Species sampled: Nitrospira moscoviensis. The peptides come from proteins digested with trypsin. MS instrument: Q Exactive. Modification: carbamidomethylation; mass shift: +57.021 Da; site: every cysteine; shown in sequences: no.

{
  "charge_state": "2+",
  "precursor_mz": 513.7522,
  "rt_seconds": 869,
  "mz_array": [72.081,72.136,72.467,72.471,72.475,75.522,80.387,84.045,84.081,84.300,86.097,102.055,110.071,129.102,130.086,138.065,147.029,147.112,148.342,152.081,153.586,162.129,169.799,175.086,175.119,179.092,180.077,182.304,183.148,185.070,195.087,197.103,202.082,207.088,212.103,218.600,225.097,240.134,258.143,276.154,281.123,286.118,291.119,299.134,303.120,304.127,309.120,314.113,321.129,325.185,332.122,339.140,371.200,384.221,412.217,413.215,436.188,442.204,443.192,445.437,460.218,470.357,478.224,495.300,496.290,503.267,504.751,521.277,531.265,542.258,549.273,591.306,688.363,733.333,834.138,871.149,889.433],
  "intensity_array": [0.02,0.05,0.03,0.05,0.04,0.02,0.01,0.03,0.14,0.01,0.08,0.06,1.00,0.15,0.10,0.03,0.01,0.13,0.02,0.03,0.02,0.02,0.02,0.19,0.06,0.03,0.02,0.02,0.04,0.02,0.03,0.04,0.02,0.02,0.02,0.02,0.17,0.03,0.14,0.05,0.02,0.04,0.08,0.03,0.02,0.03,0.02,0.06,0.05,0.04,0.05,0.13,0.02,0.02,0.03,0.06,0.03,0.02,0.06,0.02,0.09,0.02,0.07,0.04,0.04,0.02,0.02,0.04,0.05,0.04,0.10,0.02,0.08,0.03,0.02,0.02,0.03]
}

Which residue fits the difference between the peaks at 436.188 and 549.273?
The spacing comes out at 113.085. That corresponds to leucine or isoleucine (L/I), residue mass 113.084.

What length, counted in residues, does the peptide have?
8 residues long.

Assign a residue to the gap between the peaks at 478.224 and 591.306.
The distance between the peaks is 113.082, which fits the residue mass of leucine or isoleucine (L/I), 113.084.

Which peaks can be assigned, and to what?
y1 147.112, y2 276.154, y3 478.224, y4 591.306, y5 688.363, y7 889.433, b2 225.097, b3 339.140, b4 436.188, b4 2+ 218.600, b5 549.273, y1-H2O 129.102, y1-NH3 130.086, y2-H2O 258.143, y3-H2O 460.218, b2-H2O 207.088, b3-H2O 321.129, b5-H2O 531.265, b6-H2O 733.333, a2 197.103, a5 521.277, parent-H2O 2+ 504.751, int. SN 202.082, int. NP 212.103, int. SNP-H2O 281.123, int. SNP 299.134, int. W[+15.9949]E-CO 304.127, int. W[+15.9949]E-H2O 314.113, int. NPL 325.185, int. W[+15.9949]E 332.122, int. SNPL 412.217, int. PLW[+15.9949] 413.215, int. PLW[+15.9949]E 542.258, Imm-E-H2O 84.045, Imm-K-NH3 84.081, Imm-L/I 86.097, Imm-E 102.055, Imm-H 110.071

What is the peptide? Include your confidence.
#1 HSNPLW[+15.9949]EK | 90%

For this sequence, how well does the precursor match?
The error is -3.1 ppm, given a calculated m/z of 513.7538.

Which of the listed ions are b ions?
b2, b3, b4 and b5.